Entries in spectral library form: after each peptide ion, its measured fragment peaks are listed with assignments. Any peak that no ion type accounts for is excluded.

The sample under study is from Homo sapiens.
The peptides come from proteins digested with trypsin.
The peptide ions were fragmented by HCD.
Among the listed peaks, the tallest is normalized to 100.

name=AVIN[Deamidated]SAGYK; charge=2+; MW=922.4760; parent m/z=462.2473
m/z,abundance,annotation
129.1031,13,y1-H2O
130.0871,7,y1-NH3
136.0764,8,Y immonium
143.1187,100,a2
147.1136,14,y1
171.1137,32,b2
310.1775,6,y2
331.1264,4,int(N[Deamidated]SAG)
367.1996,11,y3
377.1956,2,y7(2+)
438.2370,9,y4
525.2696,21,y5
622.2875,2,y6-H2O
623.2701,3,y6-NH3
640.2971,69,y6
735.3709,4,y7-H2O
753.3818,63,y7
852.4490,2,y8
Probability correct: 0.99

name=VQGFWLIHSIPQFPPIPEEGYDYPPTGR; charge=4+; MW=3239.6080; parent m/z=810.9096
m/z,abundance,annotation
120.0810,18,F immonium
136.0757,30,Y immonium
159.0919,2,W immonium
167.1176,2,int(PP-CO)
175.1189,4,y1
195.1126,7,int(PP)
199.1075,18,int(PT)
211.1075,6,b2-NH3
226.1185,22,int(PQ)
227.1024,27,int(PE)
228.1340,7,b2
232.1401,6,y2
233.1279,4,int(YP-CO)
261.1230,2,int(YP)
264.1503,20,y5(2+)
308.1967,22,int(PPI)
333.1892,2,y3
336.1190,4,int(GYD)
356.1441,19,int(PEE)
373.1866,13,int(PQF)
413.1674,8,int(PEEG)
430.2412,28,y4
510.2696,5,y5-NH3
527.2932,100,y5
680.3735,11,int(PQFPPI)
690.3566,57,y6
690.8074,9,y12(2+)
695.3752,2,b12-NH3(2+)
703.8779,2,b12(2+)
768.9084,2,b13-NH3(2+)
805.3837,19,y7
844.4012,4,y15(2+)
968.4506,2,y8
1025.4633,11,y9
1068.5626,5,b9
1163.6383,11,b10-H2O
1164.6235,7,b10-NH3
1181.6495,8,b10
1380.5952,10,y12
1553.8218,7,b13
Probability correct: 0.99